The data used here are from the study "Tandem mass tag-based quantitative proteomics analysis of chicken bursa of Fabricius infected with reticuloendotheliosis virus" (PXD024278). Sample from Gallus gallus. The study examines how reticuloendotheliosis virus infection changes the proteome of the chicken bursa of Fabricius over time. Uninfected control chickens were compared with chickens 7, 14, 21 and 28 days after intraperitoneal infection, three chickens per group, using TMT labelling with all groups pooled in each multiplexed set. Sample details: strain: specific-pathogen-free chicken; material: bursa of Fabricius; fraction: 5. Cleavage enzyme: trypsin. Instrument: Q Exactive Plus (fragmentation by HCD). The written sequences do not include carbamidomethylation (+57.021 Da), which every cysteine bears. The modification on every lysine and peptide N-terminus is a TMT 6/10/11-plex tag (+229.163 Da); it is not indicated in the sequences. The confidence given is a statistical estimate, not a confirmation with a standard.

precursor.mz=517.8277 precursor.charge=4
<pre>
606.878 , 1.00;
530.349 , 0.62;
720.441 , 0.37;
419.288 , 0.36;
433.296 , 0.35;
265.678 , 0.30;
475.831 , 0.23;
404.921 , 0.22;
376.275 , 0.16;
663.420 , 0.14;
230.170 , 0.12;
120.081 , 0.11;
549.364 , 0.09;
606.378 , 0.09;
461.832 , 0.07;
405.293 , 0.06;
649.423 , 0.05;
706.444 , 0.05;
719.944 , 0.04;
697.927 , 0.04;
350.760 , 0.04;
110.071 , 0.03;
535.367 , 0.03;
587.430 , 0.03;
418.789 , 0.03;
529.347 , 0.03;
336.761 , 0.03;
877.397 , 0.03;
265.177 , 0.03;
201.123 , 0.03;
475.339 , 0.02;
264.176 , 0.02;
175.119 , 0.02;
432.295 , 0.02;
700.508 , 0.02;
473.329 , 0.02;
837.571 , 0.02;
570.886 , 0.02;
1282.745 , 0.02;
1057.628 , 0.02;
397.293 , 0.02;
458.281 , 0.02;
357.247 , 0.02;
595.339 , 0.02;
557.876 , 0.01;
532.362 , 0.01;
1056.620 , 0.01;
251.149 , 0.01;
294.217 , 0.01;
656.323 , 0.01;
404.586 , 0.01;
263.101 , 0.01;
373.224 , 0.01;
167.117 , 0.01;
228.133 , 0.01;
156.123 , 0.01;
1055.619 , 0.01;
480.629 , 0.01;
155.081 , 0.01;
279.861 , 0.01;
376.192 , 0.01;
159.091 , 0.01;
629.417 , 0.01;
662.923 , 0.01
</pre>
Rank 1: KIHLFDINVPGK (99%)
Mods: only the fixed ones
Precursor error: +0.2 ppm
Share of listed intensity explained: 81%
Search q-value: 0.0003
Protein's organism: Gallus gallus
Stretches of unproven order: none
Peak identities: immonium H 110.071, immonium F 120.081, internal PG 155.081, internal IN 228.133, whole tag 230.170, internal IH 251.149, internal FD 263.101, y3(2+) 265.678, b3(3+) 279.861, b1(2+) 294.217, b2(2+) 350.760, y1 376.275, b6(3+) 404.921, b3(2+) 419.288, y2 433.296, b4(2+) 475.831, b8(3+) 480.629, y3 530.349, b5(2+) 549.364, b1 587.430, b6(2+) 606.878, y4 629.417, b7(2+) 663.420, b2 700.508, b8(2+) 720.441, b3 837.571